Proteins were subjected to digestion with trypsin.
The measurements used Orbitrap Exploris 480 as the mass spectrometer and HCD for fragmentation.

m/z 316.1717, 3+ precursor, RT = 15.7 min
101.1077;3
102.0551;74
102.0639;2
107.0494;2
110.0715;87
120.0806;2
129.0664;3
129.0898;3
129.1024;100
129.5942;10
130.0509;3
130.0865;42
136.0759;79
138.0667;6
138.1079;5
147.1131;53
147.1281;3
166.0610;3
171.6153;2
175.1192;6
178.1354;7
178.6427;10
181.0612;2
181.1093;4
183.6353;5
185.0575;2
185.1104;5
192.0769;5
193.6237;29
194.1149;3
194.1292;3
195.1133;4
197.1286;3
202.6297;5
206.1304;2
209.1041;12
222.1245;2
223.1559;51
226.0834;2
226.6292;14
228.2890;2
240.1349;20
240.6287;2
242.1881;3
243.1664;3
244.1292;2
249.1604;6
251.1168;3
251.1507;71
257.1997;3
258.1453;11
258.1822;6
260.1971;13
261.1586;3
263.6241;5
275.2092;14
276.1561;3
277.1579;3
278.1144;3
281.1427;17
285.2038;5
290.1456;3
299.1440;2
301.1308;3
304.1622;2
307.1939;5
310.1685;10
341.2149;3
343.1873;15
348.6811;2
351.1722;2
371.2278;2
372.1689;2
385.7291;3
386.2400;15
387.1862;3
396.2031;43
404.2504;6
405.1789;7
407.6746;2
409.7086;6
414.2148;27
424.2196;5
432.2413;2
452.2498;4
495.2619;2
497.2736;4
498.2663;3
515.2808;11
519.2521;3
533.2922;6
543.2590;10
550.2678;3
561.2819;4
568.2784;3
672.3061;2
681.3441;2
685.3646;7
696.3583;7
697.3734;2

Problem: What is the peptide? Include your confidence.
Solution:
  HLYEEKK - 99%

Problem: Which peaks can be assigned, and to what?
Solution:
101.1077: imm(K)
102.0551: imm(E)
110.0715: imm(H)
129.1024: y1-H2O
129.5942: y2-NH3²⁺
130.0865: y1-NH3
136.0759: imm(Y)
138.1079: y2²⁺
147.1131: y1
193.6237: y3-H2O²⁺
194.1149: y3-NH3²⁺
202.6297: y3²⁺
223.1559: a2
249.1604: internal LY-CO
251.1507: b2
257.1997: y2-H2O
258.1453: y4-H2O²⁺
258.1822: y2-NH3
275.2092: y2
277.1579: internal LY
310.1685: parent-H2O³⁺
348.6811: y5²⁺
386.2400: y3-H2O
387.1862: internal EEK
396.2031: b3-H2O
404.2504: y3
414.2148: b3
515.2808: y4-H2O
533.2922: y4
543.2590: b4
672.3061: b5
696.3583: y5

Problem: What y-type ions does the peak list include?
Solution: y1, y2, y3, y4 and y5.

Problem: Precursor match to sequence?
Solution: Calculation gives m/z 316.1713, hence an error of +1.4 ppm.

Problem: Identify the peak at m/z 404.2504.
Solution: The identity of the m/z 404.2504 peak is y3: the last 3 residues (EKK), charge 1+.